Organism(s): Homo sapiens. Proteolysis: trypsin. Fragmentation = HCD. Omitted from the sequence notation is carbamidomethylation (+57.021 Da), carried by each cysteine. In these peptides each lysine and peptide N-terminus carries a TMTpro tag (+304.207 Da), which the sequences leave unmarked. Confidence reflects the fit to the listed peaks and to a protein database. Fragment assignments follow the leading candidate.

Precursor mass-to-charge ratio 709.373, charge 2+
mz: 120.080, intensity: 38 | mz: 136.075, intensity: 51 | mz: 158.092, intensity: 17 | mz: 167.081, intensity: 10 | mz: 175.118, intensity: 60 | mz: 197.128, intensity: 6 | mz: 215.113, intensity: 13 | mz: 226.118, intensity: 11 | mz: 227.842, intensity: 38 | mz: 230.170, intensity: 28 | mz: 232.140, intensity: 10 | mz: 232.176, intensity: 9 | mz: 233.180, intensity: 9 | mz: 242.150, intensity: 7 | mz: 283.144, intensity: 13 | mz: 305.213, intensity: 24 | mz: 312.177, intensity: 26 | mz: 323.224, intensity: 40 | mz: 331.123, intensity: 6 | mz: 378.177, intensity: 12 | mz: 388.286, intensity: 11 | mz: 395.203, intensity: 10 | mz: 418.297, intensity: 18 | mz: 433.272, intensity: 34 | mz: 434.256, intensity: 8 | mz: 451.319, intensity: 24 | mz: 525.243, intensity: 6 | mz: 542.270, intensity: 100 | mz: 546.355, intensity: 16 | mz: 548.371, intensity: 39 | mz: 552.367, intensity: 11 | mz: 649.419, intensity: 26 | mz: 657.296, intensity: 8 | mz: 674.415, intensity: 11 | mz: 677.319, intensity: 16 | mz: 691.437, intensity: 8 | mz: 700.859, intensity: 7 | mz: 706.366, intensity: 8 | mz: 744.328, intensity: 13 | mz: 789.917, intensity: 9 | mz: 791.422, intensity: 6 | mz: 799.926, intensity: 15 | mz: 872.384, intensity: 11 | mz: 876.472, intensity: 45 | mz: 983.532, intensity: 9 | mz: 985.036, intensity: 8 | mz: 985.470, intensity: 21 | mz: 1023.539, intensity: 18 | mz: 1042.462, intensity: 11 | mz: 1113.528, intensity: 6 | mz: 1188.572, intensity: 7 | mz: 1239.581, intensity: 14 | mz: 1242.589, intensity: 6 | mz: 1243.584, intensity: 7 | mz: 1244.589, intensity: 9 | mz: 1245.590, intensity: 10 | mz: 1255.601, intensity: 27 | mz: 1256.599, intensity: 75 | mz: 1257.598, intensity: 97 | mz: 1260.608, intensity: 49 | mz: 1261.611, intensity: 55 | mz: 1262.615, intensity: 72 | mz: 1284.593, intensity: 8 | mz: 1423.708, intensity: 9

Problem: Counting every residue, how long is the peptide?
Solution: Its length is 9 residues.

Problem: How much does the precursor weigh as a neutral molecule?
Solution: Subtract 1.00728 from the m/z and multiply the result by 2: 1416.731 Da.

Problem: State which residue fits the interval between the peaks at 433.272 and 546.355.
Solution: Delta = 113.083; match: leucine or isoleucine (L/I) (residue mass 113.084).

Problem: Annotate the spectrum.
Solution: 175.118 y1 +R | 232.140 y2 +G | 395.203 y3 +Y | 542.270 y4 +F | 657.296 y5 +D | 744.328 y6 +S | 872.384 y7 +Q | 985.470 y8 +L | 433.272 b1 +Q | 546.355 b2 +L | 674.415 b3 +Q | 876.472 b5 +SD | 1023.539 b6 +F | 158.092 y1-NH3 | 215.113 y2-NH3 | 378.177 y3-NH3 | 525.243 y4-NH3 | 700.859 parent-NH3++ | 331.123 int. QSD | 120.080 immonium F | 136.075 immonium Y | 305.213 tag ion

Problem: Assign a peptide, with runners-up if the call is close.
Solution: QLQSDFYGR
Certainty: confident

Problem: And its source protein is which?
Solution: Early endosome antigen 1 (EEA1, Q15075), residues 1030 to 1038.